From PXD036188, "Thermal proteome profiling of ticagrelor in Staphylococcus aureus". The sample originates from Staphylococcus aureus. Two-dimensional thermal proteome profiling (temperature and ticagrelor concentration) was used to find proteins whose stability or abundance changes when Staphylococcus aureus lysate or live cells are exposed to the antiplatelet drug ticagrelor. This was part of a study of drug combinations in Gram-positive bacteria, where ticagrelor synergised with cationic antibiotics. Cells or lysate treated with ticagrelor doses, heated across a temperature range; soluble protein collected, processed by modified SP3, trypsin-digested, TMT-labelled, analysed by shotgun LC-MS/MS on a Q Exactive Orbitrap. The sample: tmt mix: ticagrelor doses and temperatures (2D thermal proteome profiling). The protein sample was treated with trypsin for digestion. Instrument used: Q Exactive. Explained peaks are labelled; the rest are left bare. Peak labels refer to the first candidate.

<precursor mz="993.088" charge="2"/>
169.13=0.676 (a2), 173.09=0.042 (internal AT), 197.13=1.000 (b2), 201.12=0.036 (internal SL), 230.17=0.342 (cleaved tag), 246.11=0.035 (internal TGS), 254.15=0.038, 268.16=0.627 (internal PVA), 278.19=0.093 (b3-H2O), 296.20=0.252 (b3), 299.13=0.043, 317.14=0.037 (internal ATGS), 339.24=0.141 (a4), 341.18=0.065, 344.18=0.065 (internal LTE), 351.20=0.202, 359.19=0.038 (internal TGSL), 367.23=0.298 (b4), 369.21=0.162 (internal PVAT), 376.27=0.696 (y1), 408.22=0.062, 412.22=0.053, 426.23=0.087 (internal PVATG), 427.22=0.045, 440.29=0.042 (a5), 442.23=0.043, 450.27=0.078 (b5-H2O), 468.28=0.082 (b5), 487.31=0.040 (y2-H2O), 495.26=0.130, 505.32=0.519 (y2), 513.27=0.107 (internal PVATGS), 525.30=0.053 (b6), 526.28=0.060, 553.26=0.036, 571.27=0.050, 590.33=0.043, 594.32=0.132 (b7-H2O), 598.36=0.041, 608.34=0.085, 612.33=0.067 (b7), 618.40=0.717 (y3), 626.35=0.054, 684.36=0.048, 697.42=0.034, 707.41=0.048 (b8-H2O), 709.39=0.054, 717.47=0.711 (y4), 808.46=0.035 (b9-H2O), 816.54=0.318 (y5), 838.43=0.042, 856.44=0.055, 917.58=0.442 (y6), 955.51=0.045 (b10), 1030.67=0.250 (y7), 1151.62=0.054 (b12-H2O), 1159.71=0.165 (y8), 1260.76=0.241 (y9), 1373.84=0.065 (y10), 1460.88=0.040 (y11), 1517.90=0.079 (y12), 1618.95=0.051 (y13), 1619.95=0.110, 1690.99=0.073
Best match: VPVATGSLTELTVVLEK(tmt) [99%]
Mods: a TMT 6/10/11-plex tag on K17
Share of listed intensity explained: 86%
Cleavages seen: 15 of 16
Observed mass: 1984.161 Da
Residues the ladder does not order: V1-P2